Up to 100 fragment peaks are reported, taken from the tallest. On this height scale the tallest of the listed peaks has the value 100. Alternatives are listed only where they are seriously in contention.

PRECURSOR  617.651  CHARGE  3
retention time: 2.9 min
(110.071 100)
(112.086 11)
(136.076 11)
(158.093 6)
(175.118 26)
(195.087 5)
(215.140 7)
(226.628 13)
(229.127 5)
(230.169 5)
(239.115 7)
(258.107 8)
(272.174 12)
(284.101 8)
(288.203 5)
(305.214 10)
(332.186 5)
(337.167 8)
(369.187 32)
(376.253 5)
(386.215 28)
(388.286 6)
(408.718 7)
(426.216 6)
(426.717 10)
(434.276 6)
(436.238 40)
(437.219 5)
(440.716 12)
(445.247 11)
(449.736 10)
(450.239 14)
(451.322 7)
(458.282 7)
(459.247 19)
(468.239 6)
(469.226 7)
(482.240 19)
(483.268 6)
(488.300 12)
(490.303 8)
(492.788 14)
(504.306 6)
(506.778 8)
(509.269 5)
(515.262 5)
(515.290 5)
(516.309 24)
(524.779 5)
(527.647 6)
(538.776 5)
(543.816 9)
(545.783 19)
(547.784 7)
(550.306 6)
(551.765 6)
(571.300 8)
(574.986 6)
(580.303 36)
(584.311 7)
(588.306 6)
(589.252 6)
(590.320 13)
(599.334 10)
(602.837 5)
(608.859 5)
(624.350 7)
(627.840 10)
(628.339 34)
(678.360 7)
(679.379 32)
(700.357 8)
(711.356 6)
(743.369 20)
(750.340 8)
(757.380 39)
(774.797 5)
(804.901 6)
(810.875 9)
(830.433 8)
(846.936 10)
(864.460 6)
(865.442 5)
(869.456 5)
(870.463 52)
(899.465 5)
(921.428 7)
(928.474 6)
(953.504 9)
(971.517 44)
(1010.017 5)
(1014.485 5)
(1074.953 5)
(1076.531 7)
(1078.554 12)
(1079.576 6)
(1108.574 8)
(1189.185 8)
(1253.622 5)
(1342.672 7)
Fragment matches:
- 175.118: y1
- 386.215: y3
- 515.262: y4
- 628.339: y5
- 757.380: y6
- 870.463: y7
- 971.517: y8
- 1108.574: y9
- 1342.672: y11
- 700.357: y12++
- 509.269: b2
- 580.303: b3
- 743.369: b4
- 440.716: b5++
- 547.784: b7++
- 158.093: y1-NH3
- 369.187: y3-NH3
- 953.504: y8-H2O
- 545.783: y9-H2O++
- 1253.622: y10-H2O
- 516.309: b3-CH4SO
- 482.240: b6-H2O++
- 1076.531: b7-H2O
- 538.776: b7-H2O++
- 215.140: internal-TI
- 239.115: internal-HT
- 469.226: internal-ELEP
- 110.071: imm(H)
- 112.086: imm(R-NH3)
- 136.076: imm(Y)
- 305.214: cleaved tag
Peptide: (+304.21)-M(+15.99)GAYHTIELEPNR
Probability correct: 99%
Close rivals: none in contention
Mods: a TMTpro tag on the N-terminus and oxidation on M1
Theoretical neutral mass: 1849.9317 Da
Explained intensity: 52%
Bonds covered: 11 of 12
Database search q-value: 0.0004

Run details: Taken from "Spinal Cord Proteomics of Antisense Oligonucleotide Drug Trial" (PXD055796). The sample derives from Homo sapiens. Sample details: run type: fraction series; material: spinal cord tissue; extract: high-pH reversed-phase peptide fraction; fraction: 58. The digestion used trypsin. MS/MS on Orbitrap Astral, fragmentation by HCD.